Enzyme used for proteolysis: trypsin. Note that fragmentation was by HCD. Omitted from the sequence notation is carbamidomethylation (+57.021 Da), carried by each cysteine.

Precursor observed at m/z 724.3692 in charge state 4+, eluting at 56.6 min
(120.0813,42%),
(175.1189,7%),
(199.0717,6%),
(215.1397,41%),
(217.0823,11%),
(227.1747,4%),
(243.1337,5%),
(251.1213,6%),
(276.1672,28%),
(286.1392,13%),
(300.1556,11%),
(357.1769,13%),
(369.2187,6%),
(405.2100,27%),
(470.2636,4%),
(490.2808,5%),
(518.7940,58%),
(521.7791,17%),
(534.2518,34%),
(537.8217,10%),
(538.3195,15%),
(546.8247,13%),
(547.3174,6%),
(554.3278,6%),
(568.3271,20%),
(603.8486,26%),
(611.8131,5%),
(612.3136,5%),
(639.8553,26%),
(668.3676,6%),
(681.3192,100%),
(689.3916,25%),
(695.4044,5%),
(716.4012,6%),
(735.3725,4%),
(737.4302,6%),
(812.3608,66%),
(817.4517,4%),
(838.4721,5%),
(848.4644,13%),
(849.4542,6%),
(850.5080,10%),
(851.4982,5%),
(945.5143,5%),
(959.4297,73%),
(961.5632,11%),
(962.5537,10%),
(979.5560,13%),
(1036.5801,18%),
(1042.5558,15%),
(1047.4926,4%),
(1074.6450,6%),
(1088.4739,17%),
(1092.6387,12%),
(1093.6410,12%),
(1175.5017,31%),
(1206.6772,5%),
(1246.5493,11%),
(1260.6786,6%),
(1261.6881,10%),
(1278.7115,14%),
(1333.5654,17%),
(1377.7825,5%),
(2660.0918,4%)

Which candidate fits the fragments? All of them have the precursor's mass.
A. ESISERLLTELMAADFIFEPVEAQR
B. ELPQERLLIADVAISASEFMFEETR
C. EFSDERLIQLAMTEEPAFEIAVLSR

The peptide is ELPQERLLIADVAISASEFMFEETR (B).

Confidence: 0.99
Ions assigned: imm F (120.0813) | y1+ (175.1189) | SE-H2O internal (199.0717) | a2+ (215.1397) | SE internal (217.0823) | LL internal (227.1747) | b2+ (243.1337) | y2+ (276.1672) | ADV internal (286.1392) | IAD internal (300.1556) | ADVA internal (357.1769) | y3+ (405.2100) | b8++ (490.2808) | y4+ (534.2518) | b9-H2O++ (537.8217) | b9++ (546.8247) | b11++ (639.8553) | y5+ (681.3192) | b12++ (689.3916) | b13-NH3++ (716.4012) | b6-H2O+ (735.3725) | PQERLL internal (737.4302) | y6+ (812.3608) | b7-H2O+ (848.4644) | b7-NH3+ (849.4542) | y7+ (959.4297) | b8+ (979.5560) | y8+ (1088.4739) | b9+ (1092.6387) | b9+ iso1 (1093.6410) | y9+ (1175.5017) | y10+ (1246.5493) | b11-NH3+ (1261.6881) | b11+ (1278.7115) | y11+ (1333.5654) | b12+ (1377.7825)